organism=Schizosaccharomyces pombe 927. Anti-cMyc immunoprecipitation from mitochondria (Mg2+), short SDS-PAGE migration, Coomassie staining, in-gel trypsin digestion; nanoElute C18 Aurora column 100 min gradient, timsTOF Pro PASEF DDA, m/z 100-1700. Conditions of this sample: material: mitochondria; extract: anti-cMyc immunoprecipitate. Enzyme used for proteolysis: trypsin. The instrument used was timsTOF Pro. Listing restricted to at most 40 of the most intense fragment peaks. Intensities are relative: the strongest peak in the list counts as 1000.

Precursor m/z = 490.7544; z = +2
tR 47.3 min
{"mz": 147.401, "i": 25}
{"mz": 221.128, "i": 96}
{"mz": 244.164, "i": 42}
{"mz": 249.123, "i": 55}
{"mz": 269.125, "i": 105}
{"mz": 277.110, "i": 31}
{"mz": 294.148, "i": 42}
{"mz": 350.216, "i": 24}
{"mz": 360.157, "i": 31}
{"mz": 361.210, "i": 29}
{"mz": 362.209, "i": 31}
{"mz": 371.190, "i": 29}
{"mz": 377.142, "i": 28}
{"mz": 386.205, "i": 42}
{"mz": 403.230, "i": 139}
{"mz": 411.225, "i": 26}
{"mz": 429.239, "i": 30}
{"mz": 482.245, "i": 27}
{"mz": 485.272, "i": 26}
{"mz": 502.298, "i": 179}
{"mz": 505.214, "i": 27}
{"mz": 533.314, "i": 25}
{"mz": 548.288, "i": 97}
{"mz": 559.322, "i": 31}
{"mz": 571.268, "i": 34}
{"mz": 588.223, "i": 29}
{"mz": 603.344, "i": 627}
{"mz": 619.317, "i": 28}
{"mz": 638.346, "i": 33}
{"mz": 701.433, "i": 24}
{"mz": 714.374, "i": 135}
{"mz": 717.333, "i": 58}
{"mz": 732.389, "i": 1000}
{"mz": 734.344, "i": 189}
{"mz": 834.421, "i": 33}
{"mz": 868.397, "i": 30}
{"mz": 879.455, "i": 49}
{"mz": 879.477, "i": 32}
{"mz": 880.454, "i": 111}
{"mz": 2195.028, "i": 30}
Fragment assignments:
403.23  y3
502.30  y4
603.34  y5
732.39  y6
879.46  y7
249.12  b2
386.21  y3-NH3
485.27  y4-NH3
714.37  y6-H2O
360.16  b3-H2O
221.13  a2
482.25  prec-NH3++
Proposed peptides:
1) TFETVVER (99%)
Mods: none | Calculated monoisotopic mass: 979.4975 Da | Protein match: UPF0620 protein C83.10 (SPBC83.10, O94694) | Species: Schizosaccharomyces pombe | Measured neutral mass: 979.494 Da | Order not shown by the fragments: V6-R8